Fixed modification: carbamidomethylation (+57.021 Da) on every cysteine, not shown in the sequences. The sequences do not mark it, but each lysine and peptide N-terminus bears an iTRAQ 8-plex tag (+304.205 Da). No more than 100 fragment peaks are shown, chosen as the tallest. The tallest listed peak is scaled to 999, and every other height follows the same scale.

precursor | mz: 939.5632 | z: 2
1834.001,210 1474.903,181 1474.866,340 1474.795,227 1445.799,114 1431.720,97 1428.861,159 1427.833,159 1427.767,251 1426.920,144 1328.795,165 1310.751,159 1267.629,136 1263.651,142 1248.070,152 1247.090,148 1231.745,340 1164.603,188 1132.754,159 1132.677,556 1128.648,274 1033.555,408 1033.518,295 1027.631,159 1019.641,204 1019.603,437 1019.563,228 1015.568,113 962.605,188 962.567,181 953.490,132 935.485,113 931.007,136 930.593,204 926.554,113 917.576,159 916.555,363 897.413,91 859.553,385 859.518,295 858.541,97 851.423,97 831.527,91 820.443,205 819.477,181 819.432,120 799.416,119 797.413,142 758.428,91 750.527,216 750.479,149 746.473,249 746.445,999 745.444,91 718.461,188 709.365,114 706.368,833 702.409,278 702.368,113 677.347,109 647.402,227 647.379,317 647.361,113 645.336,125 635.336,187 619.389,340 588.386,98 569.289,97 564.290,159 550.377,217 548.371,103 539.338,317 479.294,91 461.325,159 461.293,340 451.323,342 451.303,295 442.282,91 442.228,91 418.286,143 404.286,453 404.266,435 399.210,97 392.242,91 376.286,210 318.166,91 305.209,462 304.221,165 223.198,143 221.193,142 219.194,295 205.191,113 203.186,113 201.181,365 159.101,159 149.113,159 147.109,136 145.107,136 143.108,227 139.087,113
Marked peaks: 746.445 b4 | 1132.677 y8 | 305.209 cleaved tag | 404.286 b1 | 1019.603 y7 | 916.555 b6 | 451.323 y1 | 1231.745 y9 | 1474.866 y11 | 461.293 b2 | 619.389 a3 | 647.379 b3 | 859.518 b5 | 1128.648 b8 | 550.377 y2 | 376.286 a1 | 962.567 y6 | 1310.751 b10-H2O | 1427.833 b11
Interpretation: VGWVLGPDSLVK (confidence 99%)
PTMs: only the fixed ones; Formula: C74[13C]14H144N20[15N]2O22; Error: -6.3 ppm; Share of listed intensity explained: 32%; Bonds covered: 9 of 11; Source protein: Aminotransferase class I/classII large domain-containing protein (KYAT1, A0ABI8AII4); Protein positions: 291-302; Precursor neutral mass: 1877.112 Da; Order not shown by the fragments: P7-D8, S9-L10

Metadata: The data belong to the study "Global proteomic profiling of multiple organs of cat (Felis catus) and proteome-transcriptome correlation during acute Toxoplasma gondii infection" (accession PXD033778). Derived from Felis catus. Sample conditions: time: 7 days post-infection. Protein cleavage by trypsin. Note that the instrument was TripleTOF 5600.